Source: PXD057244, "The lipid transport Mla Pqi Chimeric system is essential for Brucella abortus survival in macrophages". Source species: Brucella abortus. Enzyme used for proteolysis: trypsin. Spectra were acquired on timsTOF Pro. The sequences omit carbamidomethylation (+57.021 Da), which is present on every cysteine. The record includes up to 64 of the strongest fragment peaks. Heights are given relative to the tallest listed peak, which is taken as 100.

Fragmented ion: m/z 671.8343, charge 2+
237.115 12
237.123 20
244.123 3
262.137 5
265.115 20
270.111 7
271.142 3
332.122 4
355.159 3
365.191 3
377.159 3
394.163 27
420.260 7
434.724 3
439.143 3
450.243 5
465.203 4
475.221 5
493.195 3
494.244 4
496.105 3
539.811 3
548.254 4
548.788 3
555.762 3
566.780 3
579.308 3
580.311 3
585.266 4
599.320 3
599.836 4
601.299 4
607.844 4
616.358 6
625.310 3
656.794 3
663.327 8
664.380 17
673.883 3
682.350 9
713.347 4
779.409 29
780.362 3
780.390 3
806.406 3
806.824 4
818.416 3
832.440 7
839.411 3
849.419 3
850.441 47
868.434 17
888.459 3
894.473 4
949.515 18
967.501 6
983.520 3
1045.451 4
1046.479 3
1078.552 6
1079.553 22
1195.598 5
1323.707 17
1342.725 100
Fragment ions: 850.441 -> y7 | 779.409 -> y6 | 394.163 -> b3 | 265.115 -> b2 | 237.123 -> a2 | 949.515 -> y8 | 664.380 -> y5 | 663.327 -> prec-NH3(2+) | 832.440 -> y7-H2O | 1078.552 -> y9 | 475.221 -> b4-H2O | 450.243 -> y3
Best match: TYEVADTLFQR
Posterior probability: 0.99
Modified residues: none; Elemental formula: C60H91N15O20; Explained intensity: 38%; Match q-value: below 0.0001; Source protein: Transcriptional regulator, hypothetical (BruAb1_0100, Q57FR8)